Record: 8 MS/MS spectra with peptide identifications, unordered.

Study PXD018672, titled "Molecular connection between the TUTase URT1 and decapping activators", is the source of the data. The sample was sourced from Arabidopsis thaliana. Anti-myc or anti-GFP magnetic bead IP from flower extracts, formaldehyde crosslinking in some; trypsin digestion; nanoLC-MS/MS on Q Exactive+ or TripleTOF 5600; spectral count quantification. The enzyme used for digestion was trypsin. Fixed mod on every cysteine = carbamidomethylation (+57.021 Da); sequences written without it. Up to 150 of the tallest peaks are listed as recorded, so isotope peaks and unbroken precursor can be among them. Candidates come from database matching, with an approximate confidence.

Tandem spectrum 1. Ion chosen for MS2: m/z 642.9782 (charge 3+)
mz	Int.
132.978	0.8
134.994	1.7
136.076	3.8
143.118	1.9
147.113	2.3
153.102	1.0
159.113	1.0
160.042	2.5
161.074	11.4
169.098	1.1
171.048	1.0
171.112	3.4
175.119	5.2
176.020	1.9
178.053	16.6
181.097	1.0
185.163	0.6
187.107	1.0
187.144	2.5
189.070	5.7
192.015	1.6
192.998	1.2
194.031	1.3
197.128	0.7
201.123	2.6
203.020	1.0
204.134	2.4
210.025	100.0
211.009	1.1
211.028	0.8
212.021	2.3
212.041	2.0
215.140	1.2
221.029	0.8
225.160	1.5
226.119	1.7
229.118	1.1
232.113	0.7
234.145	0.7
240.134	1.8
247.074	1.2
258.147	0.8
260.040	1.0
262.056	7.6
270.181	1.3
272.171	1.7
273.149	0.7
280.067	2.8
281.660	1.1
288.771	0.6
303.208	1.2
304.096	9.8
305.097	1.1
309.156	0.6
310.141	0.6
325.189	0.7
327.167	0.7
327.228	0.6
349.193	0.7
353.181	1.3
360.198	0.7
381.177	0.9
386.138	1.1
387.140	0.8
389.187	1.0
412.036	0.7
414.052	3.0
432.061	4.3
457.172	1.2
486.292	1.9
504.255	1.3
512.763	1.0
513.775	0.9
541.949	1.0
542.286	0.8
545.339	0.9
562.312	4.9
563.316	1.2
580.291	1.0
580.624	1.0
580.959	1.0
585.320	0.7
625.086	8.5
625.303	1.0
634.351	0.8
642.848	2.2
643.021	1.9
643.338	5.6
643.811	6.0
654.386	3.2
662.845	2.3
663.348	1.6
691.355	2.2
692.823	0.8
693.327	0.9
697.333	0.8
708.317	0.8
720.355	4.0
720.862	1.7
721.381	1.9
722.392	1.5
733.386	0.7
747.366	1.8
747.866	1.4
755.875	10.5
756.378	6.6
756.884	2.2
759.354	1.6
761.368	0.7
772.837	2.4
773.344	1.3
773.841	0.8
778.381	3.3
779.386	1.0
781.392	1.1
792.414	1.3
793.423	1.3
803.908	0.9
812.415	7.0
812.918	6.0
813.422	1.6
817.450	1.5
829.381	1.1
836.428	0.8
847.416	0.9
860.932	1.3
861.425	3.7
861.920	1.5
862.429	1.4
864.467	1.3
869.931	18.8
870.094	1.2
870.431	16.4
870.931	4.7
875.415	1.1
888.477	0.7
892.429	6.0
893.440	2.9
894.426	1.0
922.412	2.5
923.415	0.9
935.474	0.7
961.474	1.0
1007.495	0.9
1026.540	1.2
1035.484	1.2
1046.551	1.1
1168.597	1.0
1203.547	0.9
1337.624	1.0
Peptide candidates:
1) GMDLADRYINSECVKR: 99%
Mass error: +2.1 ppm
Bonds covered: 12 of 15
Neutral mass: 1925.913 Da
Order not fixed by the main ion series: G1-M2, C13-K15
Peak assignments:
m/z 175.12: y1
m/z 562.31: y4
m/z 281.66: y4(2+)
m/z 691.36: y5
m/z 778.38: y6
m/z 892.43: y7
m/z 662.85: y10(2+)
m/z 720.36: y11(2+)
m/z 755.88: y12(2+)
m/z 812.42: y13(2+)
m/z 541.95: y13(3+)
m/z 869.93: y14(2+)
m/z 580.29: y14(3+)
m/z 189.07: b2
m/z 304.10: b3
m/z 759.35: b7
m/z 922.41: b8
m/z 1035.48: b9
m/z 273.15: y4-NH3(2+)
m/z 761.37: y6-NH3
m/z 875.42: y7-NH3
m/z 747.37: y12-NH3(2+)
m/z 803.91: y13-NH3(2+)
m/z 860.93: y14-H2O(2+)
m/z 861.43: y14-NH3(2+)
m/z 161.07: a2
m/z 1007.50: a9
m/z 136.08: imm(Y)
m/z 305.10: b3 iso1
m/z 542.29: y13(3+) iso1
m/z 563.32: y4 iso1
m/z 580.62: y14(3+) iso1
m/z 580.96: y14(3+) iso2
m/z 663.35: y10(2+) iso1
m/z 720.86: y11(2+) iso1
m/z 747.87: y12-NH3(2+) iso1
m/z 756.38: y12(2+) iso1
m/z 756.88: y12(2+) iso2
m/z 779.39: y6 iso1
m/z 812.92: y13(2+) iso1
m/z 813.42: y13(2+) iso2
m/z 861.92: y14-NH3(2+) iso1
m/z 862.43: y14-NH3(2+) iso2
m/z 870.43: y14(2+) iso1
m/z 870.93: y14(2+) iso2
m/z 893.44: y7 iso1
m/z 923.42: b8 iso1

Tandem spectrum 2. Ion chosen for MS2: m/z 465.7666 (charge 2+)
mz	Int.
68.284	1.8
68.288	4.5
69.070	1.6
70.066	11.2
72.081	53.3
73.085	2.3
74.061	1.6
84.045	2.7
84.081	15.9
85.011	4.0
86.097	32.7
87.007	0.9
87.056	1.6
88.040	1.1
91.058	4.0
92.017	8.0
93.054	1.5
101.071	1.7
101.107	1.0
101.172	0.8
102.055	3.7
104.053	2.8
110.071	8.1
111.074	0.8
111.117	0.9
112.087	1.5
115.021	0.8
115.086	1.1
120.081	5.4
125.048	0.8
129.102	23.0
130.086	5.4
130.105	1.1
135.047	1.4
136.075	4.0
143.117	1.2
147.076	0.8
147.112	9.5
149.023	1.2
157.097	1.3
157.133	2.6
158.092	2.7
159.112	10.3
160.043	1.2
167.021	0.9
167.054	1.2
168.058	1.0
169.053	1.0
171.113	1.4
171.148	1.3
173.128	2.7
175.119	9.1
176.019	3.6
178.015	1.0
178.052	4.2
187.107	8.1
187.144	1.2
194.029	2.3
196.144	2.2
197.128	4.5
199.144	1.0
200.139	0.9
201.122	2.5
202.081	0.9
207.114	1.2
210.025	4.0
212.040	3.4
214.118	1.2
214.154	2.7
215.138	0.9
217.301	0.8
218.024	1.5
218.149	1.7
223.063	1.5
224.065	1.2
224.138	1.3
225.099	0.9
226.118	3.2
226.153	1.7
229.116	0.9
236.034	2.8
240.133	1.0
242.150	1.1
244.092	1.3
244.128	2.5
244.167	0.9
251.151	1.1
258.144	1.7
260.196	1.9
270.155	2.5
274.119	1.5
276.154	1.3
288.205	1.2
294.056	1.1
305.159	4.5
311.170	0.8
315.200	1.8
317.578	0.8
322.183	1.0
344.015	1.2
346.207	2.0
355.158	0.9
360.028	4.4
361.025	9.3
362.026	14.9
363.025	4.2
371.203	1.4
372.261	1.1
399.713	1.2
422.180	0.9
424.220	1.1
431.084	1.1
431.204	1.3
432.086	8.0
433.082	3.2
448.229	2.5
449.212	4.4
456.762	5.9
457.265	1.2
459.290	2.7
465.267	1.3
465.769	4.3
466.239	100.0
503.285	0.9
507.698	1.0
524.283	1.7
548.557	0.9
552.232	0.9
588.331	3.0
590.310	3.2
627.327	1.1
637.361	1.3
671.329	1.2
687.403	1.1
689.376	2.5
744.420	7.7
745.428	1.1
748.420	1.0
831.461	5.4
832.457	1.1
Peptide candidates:
1) VSGVELGAAK: 99%
Mass error: +0.5 ppm
Bonds covered: 8 of 9
Neutral mass: 929.519 Da
Order not fixed by the main ion series: G7-A8
Peak assignments:
m/z 147.11: y1
m/z 218.15: y2
m/z 346.21: y4
m/z 459.29: y5
m/z 588.33: y6
m/z 687.40: y7
m/z 744.42: y8
m/z 831.46: y9
m/z 187.11: b2
m/z 244.13: b3
m/z 129.10: y1-H2O
m/z 130.09: y1-NH3
m/z 200.14: y2-H2O
m/z 201.12: y2-NH3
m/z 226.12: b3-H2O
m/z 159.11: a2
m/z 456.76: precursor-H2O(2+)
m/z 242.15: int LGA
m/z 72.08: imm(V)
m/z 84.05: imm(E-H2O)
m/z 84.08: imm(K-NH3)
m/z 86.10: imm(L/I)
m/z 101.11: imm(K)
m/z 102.06: imm(E)
m/z 73.09: imm(V) iso1
m/z 130.11: y1-H2O iso1
m/z 457.27: precursor-H2O(2+) iso1
m/z 745.43: y8 iso1
m/z 832.46: y9 iso1

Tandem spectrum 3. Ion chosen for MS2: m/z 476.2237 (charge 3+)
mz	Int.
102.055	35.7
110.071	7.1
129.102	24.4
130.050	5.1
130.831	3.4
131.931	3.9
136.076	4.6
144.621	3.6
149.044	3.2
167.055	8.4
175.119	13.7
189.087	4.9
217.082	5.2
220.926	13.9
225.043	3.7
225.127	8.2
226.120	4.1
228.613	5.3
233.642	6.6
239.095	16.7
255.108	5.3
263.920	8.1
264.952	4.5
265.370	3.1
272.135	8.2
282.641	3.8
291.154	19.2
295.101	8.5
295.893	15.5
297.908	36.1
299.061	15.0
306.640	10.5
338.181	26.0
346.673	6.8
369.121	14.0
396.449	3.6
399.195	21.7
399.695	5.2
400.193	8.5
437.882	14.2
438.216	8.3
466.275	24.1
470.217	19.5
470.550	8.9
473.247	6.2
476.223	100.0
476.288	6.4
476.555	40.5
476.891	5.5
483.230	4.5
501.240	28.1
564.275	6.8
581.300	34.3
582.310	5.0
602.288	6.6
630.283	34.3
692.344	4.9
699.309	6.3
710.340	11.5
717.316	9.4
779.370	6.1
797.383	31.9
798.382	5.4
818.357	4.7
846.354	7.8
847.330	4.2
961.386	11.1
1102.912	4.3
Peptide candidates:
1) TTAQWEETFGTR: 90%
Mass error: -2.2 ppm
Bonds covered: 3 of 11
Neutral mass: 1425.649 Da
Order not fixed by the main ion series: T1-E6, T8-T11
Peak assignments:
m/z 175.12: y1
m/z 581.30: y5
m/z 291.15: y5(2+)
m/z 710.34: y6
m/z 717.32: b6
m/z 846.35: b7
m/z 564.28: y5-NH3
m/z 282.64: y5-NH3(2+)
m/z 346.67: y6-H2O(2+)
m/z 699.31: b6-H2O
m/z 818.36: a7
m/z 470.22: precursor-H2O(3+)
m/z 476.22: precursor(3+)
m/z 102.06: imm(E)
m/z 470.55: precursor-H2O(3+) iso1
m/z 476.56: precursor(3+) iso1
m/z 476.89: precursor(3+) iso2

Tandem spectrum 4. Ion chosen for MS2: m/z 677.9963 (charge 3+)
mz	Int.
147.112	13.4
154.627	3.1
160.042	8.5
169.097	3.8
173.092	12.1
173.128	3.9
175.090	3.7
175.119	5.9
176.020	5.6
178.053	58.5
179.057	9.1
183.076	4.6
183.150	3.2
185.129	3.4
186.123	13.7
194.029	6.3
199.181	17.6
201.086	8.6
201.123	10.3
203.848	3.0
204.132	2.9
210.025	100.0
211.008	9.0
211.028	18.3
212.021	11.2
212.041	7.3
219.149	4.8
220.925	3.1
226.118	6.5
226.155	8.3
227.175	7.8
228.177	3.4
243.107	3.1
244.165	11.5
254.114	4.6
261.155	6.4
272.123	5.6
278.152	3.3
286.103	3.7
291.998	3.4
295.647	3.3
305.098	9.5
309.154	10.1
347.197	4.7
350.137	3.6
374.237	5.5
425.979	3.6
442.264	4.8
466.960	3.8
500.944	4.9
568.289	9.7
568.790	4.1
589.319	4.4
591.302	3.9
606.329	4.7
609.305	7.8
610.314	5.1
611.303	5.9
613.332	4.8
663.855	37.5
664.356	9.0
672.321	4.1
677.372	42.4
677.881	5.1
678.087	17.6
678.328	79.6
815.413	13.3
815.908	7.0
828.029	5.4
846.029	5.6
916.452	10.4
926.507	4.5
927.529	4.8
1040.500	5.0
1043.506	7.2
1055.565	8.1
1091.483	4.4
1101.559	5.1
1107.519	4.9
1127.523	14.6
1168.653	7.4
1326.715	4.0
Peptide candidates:
1) EAAMSTDPKFDHIELAEK: 90%
Mass error: +2.5 ppm
Bonds covered: 8 of 17
Neutral mass: 2030.967 Da
Order not fixed by the main ion series: E1-A2, S5-D7, P8-K9, F10-I13, E14-L15, A16-E17
Peak assignments:
m/z 147.11: y1
m/z 347.20: y3
m/z 589.32: y5
m/z 1101.56: y9
m/z 1326.72: y11
m/z 663.86: y11(2+)
m/z 815.41: y14(2+)
m/z 916.45: y16(2+)
m/z 611.30: y16(3+)
m/z 201.09: b2
m/z 272.12: b3
m/z 442.26: y4-H2O
m/z 606.33: y10-H2O(2+)
m/z 183.08: b2-H2O
m/z 254.11: b3-H2O
m/z 173.09: a2
m/z 672.32: precursor-NH3(3+)
m/z 664.36: y11(2+) iso1
m/z 815.91: y14(2+) iso1

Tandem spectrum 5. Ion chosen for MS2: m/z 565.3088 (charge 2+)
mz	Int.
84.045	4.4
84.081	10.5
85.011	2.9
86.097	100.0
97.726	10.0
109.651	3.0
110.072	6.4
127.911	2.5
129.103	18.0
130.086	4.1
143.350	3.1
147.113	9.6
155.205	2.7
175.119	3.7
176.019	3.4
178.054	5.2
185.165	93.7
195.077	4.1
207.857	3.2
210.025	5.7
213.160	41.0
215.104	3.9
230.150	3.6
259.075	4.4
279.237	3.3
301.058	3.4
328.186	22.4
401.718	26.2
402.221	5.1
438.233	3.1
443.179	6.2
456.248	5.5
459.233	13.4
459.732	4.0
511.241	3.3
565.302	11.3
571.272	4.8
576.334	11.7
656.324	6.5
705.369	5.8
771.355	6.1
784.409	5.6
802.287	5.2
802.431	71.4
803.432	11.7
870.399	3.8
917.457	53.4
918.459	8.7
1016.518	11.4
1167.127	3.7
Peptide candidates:
1) IVDPETKAEK: 99%
Mass error: +0.3 ppm
Bonds covered: 6 of 9
Neutral mass: 1128.603 Da
Order not fixed by the main ion series: T6-E9
Peak assignments:
m/z 147.11: y1
m/z 576.33: y5
m/z 705.37: y6
m/z 802.43: y7
m/z 401.72: y7(2+)
m/z 917.46: y8
m/z 459.23: y8(2+)
m/z 1016.52: y9
m/z 213.16: b2
m/z 328.19: b3
m/z 129.10: y1-H2O
m/z 130.09: y1-NH3
m/z 784.41: y7-H2O
m/z 185.17: a2
m/z 215.10: int VD
m/z 230.15: int TK
m/z 443.18: int DPET
m/z 456.25: int PETK
m/z 656.32: int PETKAE
m/z 84.05: imm(E-H2O)
m/z 84.08: imm(K-NH3)
m/z 86.10: imm(L/I)
m/z 402.22: y7(2+) iso1
m/z 459.73: y8(2+) iso1
m/z 803.43: y7 iso1
m/z 918.46: y8 iso1

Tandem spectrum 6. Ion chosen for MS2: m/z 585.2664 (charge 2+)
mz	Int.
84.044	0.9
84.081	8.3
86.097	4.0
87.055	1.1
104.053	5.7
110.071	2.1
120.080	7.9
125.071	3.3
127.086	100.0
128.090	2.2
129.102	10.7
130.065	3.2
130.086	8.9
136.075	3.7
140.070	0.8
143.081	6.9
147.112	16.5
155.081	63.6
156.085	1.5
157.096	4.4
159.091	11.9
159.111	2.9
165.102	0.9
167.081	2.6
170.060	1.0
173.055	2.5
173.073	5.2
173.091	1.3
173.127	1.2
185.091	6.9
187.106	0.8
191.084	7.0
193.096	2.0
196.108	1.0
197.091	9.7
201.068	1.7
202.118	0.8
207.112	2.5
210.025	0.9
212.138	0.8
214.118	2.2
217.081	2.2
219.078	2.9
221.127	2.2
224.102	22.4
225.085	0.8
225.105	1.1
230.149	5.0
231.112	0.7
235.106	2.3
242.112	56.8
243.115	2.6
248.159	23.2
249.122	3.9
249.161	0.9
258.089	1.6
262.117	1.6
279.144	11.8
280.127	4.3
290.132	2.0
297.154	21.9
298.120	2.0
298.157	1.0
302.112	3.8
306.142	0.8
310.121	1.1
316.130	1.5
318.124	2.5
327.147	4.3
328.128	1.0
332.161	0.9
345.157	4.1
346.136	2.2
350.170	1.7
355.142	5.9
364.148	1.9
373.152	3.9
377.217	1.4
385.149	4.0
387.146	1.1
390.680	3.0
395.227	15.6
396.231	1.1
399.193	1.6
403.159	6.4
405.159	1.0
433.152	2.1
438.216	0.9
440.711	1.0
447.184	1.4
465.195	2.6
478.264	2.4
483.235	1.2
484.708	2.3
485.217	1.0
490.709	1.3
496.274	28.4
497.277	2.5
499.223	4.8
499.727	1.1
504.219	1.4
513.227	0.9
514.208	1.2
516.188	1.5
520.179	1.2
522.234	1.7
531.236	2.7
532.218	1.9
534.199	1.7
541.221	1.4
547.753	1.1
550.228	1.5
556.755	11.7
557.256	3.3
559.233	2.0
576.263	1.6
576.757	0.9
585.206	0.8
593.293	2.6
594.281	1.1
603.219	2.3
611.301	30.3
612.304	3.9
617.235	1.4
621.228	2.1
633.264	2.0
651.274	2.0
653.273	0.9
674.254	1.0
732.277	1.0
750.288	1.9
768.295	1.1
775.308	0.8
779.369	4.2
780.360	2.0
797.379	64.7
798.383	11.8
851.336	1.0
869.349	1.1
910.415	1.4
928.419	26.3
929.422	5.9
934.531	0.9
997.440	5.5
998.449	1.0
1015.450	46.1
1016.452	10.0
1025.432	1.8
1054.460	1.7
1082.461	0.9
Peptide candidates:
1) GPSMWDTFTK: 99%
Mass error: -3.5 ppm
Bonds covered: 9 of 9
Neutral mass: 1168.518 Da
Order not fixed by the main ion series: none
Peak assignments:
m/z 147.11: y1
m/z 248.16: y2
m/z 395.23: y3
m/z 496.27: y4
m/z 611.30: y5
m/z 797.38: y6
m/z 399.19: y6(2+)
m/z 928.42: y7
m/z 1015.45: y8
m/z 556.76: y9(2+)
m/z 155.08: b2
m/z 242.11: b3
m/z 373.15: b4
m/z 559.23: b5
m/z 674.25: b6
m/z 775.31: b7
m/z 129.10: y1-H2O
m/z 130.09: y1-NH3
m/z 230.15: y2-H2O
m/z 377.22: y3-H2O
m/z 478.26: y4-H2O
m/z 593.29: y5-H2O
m/z 779.37: y6-H2O
m/z 780.36: y6-NH3
m/z 390.68: y6-NH3(2+)
m/z 910.42: y7-H2O
m/z 997.44: y8-H2O
m/z 499.22: y8-H2O(2+)
m/z 547.75: y9-H2O(2+)
m/z 224.10: b3-H2O
m/z 355.14: b4-H2O
m/z 541.22: b5-H2O
m/z 127.09: a2
m/z 214.12: a3
m/z 345.16: a4
m/z 531.24: a5
m/z 576.26: precursor-H2O(2+)
m/z 576.76: precursor-NH3(2+)
m/z 157.10: int PS-CO
m/z 167.08: int PS-H2O
m/z 185.09: int PS
m/z 191.08: int SM-CO
m/z 201.07: int SM-H2O
m/z 217.08: int DT
m/z 219.08: int SM
m/z 221.13: int TF-CO
m/z 231.11: int TF-H2O
m/z 249.12: int TF
m/z 290.13: int MW-CO
m/z 298.12: int PSM-H2O
m/z 302.11: int WD
m/z 316.13: int PSM
m/z 318.12: int MW
m/z 332.16: int TFT-H2O
m/z 346.14: int DTF-H2O
m/z 350.17: int TFT
m/z 364.15: int DTF
m/z 385.15: int WDT-H2O
m/z 387.15: int SMW-H2O
m/z 403.16: int WDT
m/z 405.16: int SMW
m/z 433.15: int MWD
m/z 465.20: int DTFT
m/z 534.20: int MWDT
m/z 550.23: int WDTF
m/z 617.24: int PSMWD
m/z 84.08: imm(K-NH3)
m/z 104.05: imm(M)
m/z 120.08: imm(F)
m/z 159.09: imm(W)
m/z 128.09: a2 iso1
m/z 156.09: b2 iso1
m/z 225.11: b3-H2O iso1
m/z 243.12: b3 iso1
m/z 249.16: y2 iso1
m/z 396.23: y3 iso1
m/z 497.28: y4 iso1
m/z 499.73: y8-H2O(2+) iso1
m/z 557.26: y9(2+) iso1
m/z 612.30: y5 iso1
m/z 798.38: y6 iso1
m/z 929.42: y7 iso1
m/z 998.45: y8-H2O iso1
m/z 1016.45: y8 iso1

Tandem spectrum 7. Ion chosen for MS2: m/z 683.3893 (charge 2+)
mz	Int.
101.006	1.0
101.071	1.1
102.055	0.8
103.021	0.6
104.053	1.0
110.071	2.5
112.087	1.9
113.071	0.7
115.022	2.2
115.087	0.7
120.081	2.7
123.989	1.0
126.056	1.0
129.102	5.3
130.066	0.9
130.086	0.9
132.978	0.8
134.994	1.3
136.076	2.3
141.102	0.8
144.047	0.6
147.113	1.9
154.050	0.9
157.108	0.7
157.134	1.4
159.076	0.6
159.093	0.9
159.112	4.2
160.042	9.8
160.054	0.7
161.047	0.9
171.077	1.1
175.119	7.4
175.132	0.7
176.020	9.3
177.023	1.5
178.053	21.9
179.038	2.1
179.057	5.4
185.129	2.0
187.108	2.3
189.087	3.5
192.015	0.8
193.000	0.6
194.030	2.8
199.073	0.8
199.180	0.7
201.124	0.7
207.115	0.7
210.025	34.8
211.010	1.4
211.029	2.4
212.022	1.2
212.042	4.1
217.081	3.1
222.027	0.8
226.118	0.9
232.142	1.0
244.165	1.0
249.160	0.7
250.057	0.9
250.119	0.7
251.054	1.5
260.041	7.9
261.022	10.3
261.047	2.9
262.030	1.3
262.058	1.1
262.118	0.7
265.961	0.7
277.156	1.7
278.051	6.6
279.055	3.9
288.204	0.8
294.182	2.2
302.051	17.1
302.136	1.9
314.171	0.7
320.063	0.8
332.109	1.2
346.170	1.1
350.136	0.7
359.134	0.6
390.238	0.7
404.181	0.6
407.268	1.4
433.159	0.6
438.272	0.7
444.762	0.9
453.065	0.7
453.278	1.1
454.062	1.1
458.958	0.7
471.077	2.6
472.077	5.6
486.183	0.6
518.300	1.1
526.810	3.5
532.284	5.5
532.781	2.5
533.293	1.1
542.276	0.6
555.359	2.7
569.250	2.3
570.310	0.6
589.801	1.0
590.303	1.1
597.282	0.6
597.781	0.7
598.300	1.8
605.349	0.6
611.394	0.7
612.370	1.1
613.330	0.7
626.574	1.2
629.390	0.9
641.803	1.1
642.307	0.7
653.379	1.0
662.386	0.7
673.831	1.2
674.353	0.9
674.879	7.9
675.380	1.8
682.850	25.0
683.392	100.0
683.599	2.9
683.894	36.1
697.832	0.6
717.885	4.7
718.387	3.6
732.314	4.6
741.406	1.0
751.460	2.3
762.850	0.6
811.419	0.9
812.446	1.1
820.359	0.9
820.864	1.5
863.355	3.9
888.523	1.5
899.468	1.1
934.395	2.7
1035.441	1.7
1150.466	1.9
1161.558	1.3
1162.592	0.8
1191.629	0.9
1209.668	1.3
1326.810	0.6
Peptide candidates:
1) ALEFHGRPLLGR: 90%
Mass error: -2.7 ppm
Bonds covered: 7 of 11
Neutral mass: 1364.764 Da
Order not fixed by the main ion series: A1-L2, G6-R7, P8-L10
Peak assignments:
m/z 175.12: y1
m/z 232.14: y2
m/z 555.36: y5
m/z 453.28: y8(2+)
m/z 526.81: y9(2+)
m/z 185.13: b2
m/z 314.17: b3
m/z 598.30: b5
m/z 811.42: b7
m/z 157.11: y1-H2O
m/z 751.46: y7-NH3
m/z 888.52: y8-NH3
m/z 444.76: y8-NH3(2+)
m/z 518.30: y9-NH3(2+)
m/z 157.13: a2
m/z 674.88: precursor-NH3(2+)
m/z 683.39: precursor(2+)
m/z 102.06: imm(E)
m/z 110.07: imm(H)
m/z 112.09: imm(R-NH3)
m/z 120.08: imm(F)
m/z 675.38: precursor-NH3(2+) iso1
m/z 683.89: precursor(2+) iso1

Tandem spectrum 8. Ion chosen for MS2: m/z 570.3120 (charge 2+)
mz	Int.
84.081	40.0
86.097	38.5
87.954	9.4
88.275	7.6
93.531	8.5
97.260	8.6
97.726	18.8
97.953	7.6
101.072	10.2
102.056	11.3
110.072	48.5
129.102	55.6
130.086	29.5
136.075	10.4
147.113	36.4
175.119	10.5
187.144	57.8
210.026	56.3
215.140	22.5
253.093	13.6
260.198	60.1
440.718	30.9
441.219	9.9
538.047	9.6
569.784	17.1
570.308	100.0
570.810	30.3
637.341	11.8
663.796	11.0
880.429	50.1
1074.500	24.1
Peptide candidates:
1) TLREHAGDLK: 90%
Mass error: -0.0 ppm
Bonds covered: 4 of 9
Neutral mass: 1138.609 Da
Order not fixed by the main ion series: T1-L2, R3-H5, A6-D8
Peak assignments:
m/z 147.11: y1
m/z 260.20: y2
m/z 215.14: b2
m/z 637.34: b5
m/z 880.43: b8
m/z 440.72: b8(2+)
m/z 129.10: y1-H2O
m/z 130.09: y1-NH3
m/z 187.14: a2
m/z 84.08: imm(K-NH3)
m/z 86.10: imm(L/I)
m/z 102.06: imm(E)
m/z 110.07: imm(H)
m/z 441.22: b8(2+) iso1